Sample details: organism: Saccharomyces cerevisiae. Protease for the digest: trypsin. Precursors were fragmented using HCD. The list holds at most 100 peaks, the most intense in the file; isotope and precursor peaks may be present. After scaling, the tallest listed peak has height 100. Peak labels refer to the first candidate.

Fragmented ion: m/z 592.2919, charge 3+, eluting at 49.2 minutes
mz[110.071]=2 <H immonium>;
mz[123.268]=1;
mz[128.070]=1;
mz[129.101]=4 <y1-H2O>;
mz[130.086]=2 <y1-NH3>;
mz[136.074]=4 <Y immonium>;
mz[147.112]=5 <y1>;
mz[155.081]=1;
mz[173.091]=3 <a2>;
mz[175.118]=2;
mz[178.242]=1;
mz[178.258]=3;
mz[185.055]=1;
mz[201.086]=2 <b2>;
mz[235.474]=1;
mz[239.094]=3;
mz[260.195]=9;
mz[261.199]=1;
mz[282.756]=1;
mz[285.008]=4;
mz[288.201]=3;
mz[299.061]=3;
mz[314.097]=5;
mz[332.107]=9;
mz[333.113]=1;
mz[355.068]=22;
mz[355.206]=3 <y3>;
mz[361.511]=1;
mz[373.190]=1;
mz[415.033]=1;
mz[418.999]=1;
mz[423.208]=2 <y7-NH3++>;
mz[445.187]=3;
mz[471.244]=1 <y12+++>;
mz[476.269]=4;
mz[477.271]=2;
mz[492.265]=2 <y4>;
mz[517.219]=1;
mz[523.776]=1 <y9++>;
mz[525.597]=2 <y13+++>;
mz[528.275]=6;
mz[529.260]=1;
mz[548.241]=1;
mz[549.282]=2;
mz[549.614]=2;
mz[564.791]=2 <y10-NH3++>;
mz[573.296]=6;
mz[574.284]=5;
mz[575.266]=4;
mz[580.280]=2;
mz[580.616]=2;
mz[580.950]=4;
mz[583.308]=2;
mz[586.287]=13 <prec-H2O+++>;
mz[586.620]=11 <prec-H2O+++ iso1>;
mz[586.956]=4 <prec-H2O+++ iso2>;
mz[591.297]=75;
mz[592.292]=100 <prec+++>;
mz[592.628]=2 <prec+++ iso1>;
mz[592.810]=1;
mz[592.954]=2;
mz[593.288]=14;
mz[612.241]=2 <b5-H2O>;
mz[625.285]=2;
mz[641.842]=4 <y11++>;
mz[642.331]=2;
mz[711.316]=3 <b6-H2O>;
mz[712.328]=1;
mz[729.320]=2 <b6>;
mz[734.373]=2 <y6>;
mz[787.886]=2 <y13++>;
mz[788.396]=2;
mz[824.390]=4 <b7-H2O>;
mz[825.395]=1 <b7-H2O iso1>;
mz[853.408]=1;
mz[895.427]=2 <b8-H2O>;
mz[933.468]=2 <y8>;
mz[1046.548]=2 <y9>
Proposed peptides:
1. EAYEHVLAQNQHHAK: 0.99
PTMs: none; Calculated mass: 1773.8547 Da; Explained intensity: 46%; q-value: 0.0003